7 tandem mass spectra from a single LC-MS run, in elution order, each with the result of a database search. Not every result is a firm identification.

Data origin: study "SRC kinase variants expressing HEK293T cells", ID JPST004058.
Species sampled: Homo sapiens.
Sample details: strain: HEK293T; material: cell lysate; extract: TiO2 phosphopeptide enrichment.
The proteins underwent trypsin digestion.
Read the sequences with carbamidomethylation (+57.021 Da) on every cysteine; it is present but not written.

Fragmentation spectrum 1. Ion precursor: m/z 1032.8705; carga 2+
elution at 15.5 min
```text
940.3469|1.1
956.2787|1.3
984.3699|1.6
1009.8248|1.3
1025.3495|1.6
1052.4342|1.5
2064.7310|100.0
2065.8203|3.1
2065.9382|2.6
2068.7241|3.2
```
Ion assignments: 1052.43 y9, 2064.73 p
Leading candidate: DCHEEVY(+79.97)AGSHQY(+79.97)PGR
Assignment confidence: toss-up
Next best: DCHEEVY(+79.97)AGS(+79.97)HQYPGR [long shot]
The doubt is over which residue is modified.
Neutral mass: 2063.726 Da

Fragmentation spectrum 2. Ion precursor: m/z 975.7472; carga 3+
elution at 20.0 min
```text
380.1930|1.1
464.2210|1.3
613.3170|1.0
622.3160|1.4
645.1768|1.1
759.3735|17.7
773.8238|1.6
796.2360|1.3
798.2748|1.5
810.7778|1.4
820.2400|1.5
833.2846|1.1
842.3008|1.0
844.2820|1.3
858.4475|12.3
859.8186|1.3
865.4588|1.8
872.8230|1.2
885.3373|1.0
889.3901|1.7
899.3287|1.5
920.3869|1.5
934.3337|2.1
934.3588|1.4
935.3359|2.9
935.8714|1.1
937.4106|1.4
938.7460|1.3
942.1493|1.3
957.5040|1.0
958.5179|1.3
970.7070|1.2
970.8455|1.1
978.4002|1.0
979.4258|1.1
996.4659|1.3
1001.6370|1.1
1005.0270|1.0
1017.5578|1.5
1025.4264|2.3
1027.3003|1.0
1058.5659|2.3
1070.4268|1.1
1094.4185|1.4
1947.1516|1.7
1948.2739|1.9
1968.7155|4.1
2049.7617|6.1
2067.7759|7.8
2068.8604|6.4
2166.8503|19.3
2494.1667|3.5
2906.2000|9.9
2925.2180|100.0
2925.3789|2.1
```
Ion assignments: 380.19 y7++, 613.32 y12-H2O++, 622.32 y12++, 759.37 y7, 798.27 b15++, 833.28 b16-NH3++, 858.45 y8, 885.34 b18-H3PO4++, 934.33 b18++, 935.87 b19-H3PO4++, 957.50 y9, 996.47 y20++, 1058.57 y10, 1968.72 b19, 2049.76 b20-H2O, 2067.78 b20, 2068.86 b21-H3PO4, 2166.85 b21, 2494.17 y25, 2925.22 p
Leading candidate: S(+79.97)PS(+79.97)PGPNHTSNSSNASNATVVPQNSSAR
Assignment confidence: toss-up
Next best: S(+79.97)PSPGPNHTSNSS(+79.97)NASNATVVPQNSSAR [long shot]
The doubt is over which residue is modified.
Neutral mass: 2924.220 Da

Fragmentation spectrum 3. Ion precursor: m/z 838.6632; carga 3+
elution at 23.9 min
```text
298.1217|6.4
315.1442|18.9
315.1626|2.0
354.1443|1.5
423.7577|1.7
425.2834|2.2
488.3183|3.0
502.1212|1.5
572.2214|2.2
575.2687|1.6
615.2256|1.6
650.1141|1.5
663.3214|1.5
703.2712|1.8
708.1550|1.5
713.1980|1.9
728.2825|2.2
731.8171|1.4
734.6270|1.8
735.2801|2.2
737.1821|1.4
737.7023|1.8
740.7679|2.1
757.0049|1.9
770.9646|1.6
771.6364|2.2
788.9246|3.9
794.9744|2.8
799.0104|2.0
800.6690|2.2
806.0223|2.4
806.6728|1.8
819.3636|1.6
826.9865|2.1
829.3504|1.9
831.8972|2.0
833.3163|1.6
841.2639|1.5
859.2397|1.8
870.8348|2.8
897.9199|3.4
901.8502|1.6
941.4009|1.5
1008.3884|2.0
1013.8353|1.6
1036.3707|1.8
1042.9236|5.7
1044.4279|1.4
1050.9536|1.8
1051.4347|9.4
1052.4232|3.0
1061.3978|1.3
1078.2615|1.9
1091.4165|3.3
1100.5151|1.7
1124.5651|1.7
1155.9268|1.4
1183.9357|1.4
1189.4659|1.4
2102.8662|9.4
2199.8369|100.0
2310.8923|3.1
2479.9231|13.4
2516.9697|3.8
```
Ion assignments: 298.12 b2-NH3, 315.14 b2, 488.32 y4, 572.22 PDTEE internal, 870.83 y14-NH3++, 1051.43 y18-H3PO4++, 1091.42 y18-H2O++, 1155.93 y19-NH3++, 1189.47 y10-H2O, 2199.84 y18, 2310.89 y19-NH3
Leading candidate: WQPDTEEEYEDS(+79.97)S(+79.97)GNVVNKK
Assignment confidence: long shot
Next best: WQPDTEEEY(+79.97)EDSS(+79.97)GNVVNKK [long shot]; WQPDTEEEY(+79.97)EDS(+79.97)SGNVVNKK [long shot]
The doubt is over which residue is modified.
Neutral mass: 2512.968 Da

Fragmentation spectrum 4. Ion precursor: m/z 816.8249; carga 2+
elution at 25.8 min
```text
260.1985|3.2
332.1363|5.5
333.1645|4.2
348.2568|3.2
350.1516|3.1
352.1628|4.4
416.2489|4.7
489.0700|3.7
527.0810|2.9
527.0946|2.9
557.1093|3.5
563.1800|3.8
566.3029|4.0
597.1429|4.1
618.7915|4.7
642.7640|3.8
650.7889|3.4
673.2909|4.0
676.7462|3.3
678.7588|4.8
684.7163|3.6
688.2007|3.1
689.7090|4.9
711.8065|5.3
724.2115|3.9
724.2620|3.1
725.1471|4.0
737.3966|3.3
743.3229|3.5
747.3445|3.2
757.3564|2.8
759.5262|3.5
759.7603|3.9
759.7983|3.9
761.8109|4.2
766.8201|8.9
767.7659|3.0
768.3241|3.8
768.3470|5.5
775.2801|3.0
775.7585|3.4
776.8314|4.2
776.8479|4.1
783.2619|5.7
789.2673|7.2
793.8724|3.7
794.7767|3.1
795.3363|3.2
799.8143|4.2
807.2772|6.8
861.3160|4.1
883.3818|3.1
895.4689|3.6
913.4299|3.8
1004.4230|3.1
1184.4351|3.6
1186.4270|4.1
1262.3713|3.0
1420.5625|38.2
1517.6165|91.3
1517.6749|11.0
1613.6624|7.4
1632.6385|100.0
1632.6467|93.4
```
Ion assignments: 260.20 y2, 332.14 b3-H2O, 350.15 b3, 352.16 HVD internal, 416.25 y4-H2O, 724.26 b6, 1184.44 y9, 1420.56 y11, 1517.62 y12, 1632.65 p
Leading candidate: DPHVDCY(+79.97)TMSSIK
Assignment confidence: toss-up
Next best: DPHVDCYTMS(+79.97)SIK [long shot]; DPHVDCYTMSS(+79.97)IK [long shot]; DPHVDCYT(+79.97)MSSIK [long shot]
The doubt is over which residue is modified.
Protein's organism: Homo sapiens
Neutral mass: 1631.635 Da

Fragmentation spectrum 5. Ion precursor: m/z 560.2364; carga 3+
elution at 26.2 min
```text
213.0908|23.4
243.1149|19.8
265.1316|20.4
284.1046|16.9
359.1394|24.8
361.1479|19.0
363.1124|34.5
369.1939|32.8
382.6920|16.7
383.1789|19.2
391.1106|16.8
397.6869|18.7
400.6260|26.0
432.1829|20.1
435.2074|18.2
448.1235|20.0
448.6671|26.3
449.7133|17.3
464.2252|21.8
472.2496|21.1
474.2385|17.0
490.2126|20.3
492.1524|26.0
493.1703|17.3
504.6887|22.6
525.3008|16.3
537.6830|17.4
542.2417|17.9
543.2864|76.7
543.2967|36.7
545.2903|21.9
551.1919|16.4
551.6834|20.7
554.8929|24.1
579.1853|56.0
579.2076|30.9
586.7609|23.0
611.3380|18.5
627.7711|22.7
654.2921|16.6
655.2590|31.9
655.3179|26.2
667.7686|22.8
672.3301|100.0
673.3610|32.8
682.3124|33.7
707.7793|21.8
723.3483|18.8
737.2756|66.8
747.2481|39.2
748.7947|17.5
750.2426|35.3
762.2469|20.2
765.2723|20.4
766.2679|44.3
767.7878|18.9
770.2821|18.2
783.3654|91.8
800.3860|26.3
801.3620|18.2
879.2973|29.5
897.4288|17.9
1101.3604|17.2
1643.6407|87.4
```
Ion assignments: 363.11 a2, 391.11 b2, 472.25 y4, 492.15 b3, 542.24 y9-NH3++, 543.29 y5, 551.19 a4, 579.19 b4, 672.33 y6, 747.25 b5-H2O, 765.27 b5, 783.37 y7-NH3, 800.39 y7, 879.30 b6
Leading candidate: FY(+79.97)TSWNQEATSHK
Assignment confidence: near certain
Next best: none close
Formula: C72H100N19O26P
Calculated monoisotopic mass: 1677.6825 Da
Bonds covered: 8 of 12
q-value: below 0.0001
Protein's organism: Homo sapiens
Neutral mass: 1677.687 Da

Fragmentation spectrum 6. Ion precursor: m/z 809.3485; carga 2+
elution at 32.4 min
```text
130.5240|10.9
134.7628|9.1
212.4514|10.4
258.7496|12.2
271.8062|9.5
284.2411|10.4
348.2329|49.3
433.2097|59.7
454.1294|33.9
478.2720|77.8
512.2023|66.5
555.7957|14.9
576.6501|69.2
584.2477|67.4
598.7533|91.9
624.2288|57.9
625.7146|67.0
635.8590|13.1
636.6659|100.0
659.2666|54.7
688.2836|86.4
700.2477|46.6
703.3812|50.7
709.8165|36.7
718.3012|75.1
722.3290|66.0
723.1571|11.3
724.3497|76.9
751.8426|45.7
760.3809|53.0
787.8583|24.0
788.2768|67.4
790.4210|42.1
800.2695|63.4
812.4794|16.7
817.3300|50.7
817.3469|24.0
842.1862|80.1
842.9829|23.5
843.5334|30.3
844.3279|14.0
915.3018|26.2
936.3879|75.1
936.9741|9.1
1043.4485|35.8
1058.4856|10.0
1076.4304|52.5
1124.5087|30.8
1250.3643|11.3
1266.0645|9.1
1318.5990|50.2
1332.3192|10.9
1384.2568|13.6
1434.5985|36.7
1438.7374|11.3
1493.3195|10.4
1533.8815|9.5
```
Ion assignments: 478.27 y4, 659.27 b6-H3PO4, 703.38 y6, 790.42 y7, 817.33 b8-H3PO4, 915.30 b8
Leading candidate: S(+79.97)PEFSEASPQMSLK
Assignment confidence: very likely
Next best: none close
Formula: C66H105N16O27PS
Calculated monoisotopic mass: 1616.6793 Da
Bonds covered: 3 of 13
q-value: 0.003
Protein's organism: Homo sapiens
Neutral mass: 1616.682 Da

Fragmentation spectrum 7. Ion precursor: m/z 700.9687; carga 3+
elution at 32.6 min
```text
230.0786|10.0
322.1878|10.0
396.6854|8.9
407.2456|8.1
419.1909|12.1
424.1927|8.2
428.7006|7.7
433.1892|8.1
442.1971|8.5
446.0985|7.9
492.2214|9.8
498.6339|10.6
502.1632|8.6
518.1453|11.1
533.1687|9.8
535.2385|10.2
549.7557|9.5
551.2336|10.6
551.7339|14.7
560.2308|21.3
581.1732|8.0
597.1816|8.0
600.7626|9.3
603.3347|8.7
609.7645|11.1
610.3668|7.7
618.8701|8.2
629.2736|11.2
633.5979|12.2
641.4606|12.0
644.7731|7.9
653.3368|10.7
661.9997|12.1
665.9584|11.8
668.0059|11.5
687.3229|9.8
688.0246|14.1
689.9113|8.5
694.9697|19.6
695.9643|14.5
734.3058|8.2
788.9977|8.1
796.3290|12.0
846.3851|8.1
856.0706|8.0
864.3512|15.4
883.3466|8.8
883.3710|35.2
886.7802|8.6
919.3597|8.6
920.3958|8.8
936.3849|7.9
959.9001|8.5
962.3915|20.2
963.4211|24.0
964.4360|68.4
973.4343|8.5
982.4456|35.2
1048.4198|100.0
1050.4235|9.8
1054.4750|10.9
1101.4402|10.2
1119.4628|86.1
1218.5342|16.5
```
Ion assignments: 433.19 b8-H2O++, 442.20 b8++, 446.10 SDY(+79.97) internal, 551.23 y9-H2O++, 560.23 y9++, 600.76 y10-H2O++, 603.33 y5, 609.76 y10++, 644.77 y11-NH3++, 694.97 p-H2O+++, 796.33 b7, 883.37 b8, 920.40 b16++, 964.44 b9-H2O, 982.45 b9, 1048.42 y8, 1101.44 y9-H2O, 1119.46 y9, 1218.53 y10
Leading candidate: SPHISNCSVASDY(+79.97)LDLDK
Assignment confidence: very likely
Next best: none close
Formula: C85H134N23O35PS
Calculated monoisotopic mass: 2099.8871 Da
Bonds covered: 6 of 17
Protein's organism: Homo sapiens
Neutral mass: 2099.884 Da